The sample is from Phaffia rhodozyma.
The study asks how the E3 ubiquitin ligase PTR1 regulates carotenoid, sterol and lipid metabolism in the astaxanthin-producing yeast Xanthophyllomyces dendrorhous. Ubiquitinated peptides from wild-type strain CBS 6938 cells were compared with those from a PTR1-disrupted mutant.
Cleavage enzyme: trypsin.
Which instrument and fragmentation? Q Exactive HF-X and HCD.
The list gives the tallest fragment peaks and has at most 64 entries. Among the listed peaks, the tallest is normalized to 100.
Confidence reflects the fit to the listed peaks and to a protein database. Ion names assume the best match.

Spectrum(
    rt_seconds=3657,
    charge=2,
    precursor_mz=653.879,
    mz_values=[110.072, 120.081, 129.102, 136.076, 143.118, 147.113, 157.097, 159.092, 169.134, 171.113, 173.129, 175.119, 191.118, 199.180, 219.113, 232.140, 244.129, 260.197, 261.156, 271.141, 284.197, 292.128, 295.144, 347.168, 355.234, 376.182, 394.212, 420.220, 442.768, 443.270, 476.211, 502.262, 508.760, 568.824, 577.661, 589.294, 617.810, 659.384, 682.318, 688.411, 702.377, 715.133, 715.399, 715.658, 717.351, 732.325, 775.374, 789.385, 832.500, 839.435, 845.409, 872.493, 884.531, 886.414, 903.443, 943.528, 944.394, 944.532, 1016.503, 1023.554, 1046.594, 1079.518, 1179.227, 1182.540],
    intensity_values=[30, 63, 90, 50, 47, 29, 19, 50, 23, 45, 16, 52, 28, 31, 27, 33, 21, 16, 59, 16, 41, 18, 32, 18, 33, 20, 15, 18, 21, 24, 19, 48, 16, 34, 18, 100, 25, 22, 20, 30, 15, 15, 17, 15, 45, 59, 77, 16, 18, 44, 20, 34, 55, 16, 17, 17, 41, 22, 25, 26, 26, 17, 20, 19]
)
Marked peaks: imm H 110.072, y1-H2O 129.102, a2 143.118, y1 147.113, b2 171.113, y2-NH3 244.129, y2 261.156, b3 284.197, b4 355.234, y3 376.182, y7^2 420.220, y10^2 568.824, y6 702.377, b8 832.500, y7 839.435, y9 1023.554, b10 1046.594
Sequence: AVIALHNLVDNK [confident]
Intensity explained: 30%; Cleavages seen: 9 of 11; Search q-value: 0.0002; Precursor neutral mass: 1305.743 Da; Order taken from the database: A1-V2, N7-L8